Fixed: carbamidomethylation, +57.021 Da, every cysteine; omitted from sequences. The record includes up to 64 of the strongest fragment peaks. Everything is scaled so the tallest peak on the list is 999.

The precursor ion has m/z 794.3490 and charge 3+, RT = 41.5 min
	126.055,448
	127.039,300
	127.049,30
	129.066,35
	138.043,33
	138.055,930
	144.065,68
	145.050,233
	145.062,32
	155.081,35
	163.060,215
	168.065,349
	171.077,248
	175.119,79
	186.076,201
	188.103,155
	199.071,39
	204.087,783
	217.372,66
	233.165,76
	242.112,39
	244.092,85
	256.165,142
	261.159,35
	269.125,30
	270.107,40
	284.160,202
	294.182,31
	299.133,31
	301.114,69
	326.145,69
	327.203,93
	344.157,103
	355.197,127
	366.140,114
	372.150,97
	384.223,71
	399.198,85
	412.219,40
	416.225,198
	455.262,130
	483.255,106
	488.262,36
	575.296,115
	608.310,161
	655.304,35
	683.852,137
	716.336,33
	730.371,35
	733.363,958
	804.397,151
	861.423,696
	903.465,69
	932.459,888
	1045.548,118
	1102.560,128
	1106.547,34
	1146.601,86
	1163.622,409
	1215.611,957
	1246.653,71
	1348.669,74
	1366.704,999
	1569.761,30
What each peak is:
mz,ion
294.182,y2 +FK
488.262,y4 +GH
575.296,y5 +S
903.465,y8 +TNI
261.159,b2 +IF
233.165,a2
138.055,HexNAc fragment
144.065,HexNAc fragment
168.065,HexNAc-2H2O
186.076,HexNAc-H2O
204.087,HexNAc
366.140,HexHexNAc
683.852,Y1^2
1163.622,Y0
1366.704,Y1
1569.761,Y2
Suggested sequence: IFTN[Glycan:HexNAc2Hex5]ISGHFK at M+1
Confidence: 90%
Modified residues: an N-glycan of composition HexNAc2Hex5 on N4
Bond coverage: 4 of 9
Protein: Mucin-2 (Fcgbpl1, E9PVG8)
Residues: 649-658
Observed mass: 2380.025 Da (M+1 peak)
Stretches of unproven order: I1-F2, T3-I5, G7-H8, F9-K10

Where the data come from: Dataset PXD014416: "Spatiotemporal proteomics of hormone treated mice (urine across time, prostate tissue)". Species: Mus musculus. Recorded for this sample: material: prostate; treatment: untreated; time: 8 weeks. The protease here was trypsin. Fragment spectra were generated by HCD and measured on Q Exactive.